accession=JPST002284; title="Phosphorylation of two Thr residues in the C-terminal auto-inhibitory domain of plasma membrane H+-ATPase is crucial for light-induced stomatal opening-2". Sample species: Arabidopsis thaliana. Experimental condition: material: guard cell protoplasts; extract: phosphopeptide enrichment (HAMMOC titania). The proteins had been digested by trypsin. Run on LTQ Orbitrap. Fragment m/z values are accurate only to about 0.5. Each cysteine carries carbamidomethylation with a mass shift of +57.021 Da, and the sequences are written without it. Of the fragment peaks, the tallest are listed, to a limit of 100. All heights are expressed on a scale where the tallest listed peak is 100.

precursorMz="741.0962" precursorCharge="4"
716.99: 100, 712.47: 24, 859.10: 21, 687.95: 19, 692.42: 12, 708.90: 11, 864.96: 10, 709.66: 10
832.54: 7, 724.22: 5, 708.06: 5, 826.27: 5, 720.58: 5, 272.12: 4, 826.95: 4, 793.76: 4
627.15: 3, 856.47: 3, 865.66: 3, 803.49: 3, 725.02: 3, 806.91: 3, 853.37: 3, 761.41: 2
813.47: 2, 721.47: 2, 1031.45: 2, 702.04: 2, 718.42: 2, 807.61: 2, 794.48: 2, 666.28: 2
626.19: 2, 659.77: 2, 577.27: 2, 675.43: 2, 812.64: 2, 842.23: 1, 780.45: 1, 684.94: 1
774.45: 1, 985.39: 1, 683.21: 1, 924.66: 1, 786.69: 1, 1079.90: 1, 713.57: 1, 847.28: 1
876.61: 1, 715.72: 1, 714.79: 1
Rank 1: LRVTYVAPPRPPS[Phospho]PVHEGSEEGSS[Phospho]PR (leaning, 65%) / LRVTYVAPPRPPS[Phospho]PVHEGS[Phospho]EEGSSPR (doubtful, 20%) / LRVTYVAPPRPPS[Phospho]PVHEGSEEGS[Phospho]SPR (doubtful, 10%)
The doubt is over which residue is modified.
Measured neutral mass: 2960.356 Da
Peak labels (first sequence): 272.12 is y2 | 687.95 is y19-H3PO4³⁺ or y18³⁺ | 708.90 is b13-H3PO4²⁺ | 712.47 is y6 | 713.57 is y6 13C | 716.99 is precursor-H3PO4⁴⁺ | 724.22 is y13²⁺ | 803.49 is b7 | 859.10 is y23-H2O³⁺ | 864.96 is b24-H3PO4³⁺ or y23³⁺